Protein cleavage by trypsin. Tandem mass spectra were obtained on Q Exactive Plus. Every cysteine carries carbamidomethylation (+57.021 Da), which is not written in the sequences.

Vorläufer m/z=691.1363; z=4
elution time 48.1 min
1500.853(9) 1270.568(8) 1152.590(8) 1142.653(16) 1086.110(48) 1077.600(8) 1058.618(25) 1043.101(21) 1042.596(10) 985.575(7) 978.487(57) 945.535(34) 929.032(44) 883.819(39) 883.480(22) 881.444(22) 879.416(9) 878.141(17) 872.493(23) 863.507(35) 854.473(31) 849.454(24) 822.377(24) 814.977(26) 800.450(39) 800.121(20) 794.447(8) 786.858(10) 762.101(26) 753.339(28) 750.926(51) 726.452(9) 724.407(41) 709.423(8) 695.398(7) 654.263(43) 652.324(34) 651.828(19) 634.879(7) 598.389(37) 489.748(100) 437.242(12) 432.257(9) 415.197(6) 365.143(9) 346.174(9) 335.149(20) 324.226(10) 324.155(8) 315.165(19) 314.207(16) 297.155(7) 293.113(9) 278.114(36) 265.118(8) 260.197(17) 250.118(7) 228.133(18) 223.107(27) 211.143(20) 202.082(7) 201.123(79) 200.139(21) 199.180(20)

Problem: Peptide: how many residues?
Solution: Peptide length = 24 residues.

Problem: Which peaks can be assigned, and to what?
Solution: {"200.139": "int NL-CO", "201.123": "b2", "202.082": "int SN", "211.143": "int PL", "228.133": "int NL", "250.118": "int YN-CO", "260.197": "y2", "278.114": "int YN", "297.155": "int NLS-H2O", "315.165": "int NLS", "346.174": "b3-H2O", "365.143": "int SYN", "432.257": "y7++", "598.389": "y5", "695.398": "y18+++", "709.423": "y6-NH3", "724.407": "y19+++", "726.452": "y6", "750.926": "y13++", "762.101": "y20+++", "800.121": "y21+++", "800.450": "y21+++ iso1", "814.977": "y14++", "854.473": "y22+++", "863.507": "y7", "872.493": "y15++", "883.480": "y23+++", "883.819": "y23+++ iso1", "929.032": "y16++", "985.575": "y17++", "1042.596": "y18++", "1043.101": "y18++ iso1", "1077.600": "y19-NH3++", "1086.110": "y19++", "1142.653": "y20++", "1500.853": "y13"}

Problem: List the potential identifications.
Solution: LSYNLSNLLDKPGLELQHQPLQLK (firm, 99%)

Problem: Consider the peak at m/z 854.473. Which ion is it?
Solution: The signal at m/z 854.473 is annotated y22+++: the last 22 residues (YNLSNLLDKPGLELQHQPLQLK), charge 3+.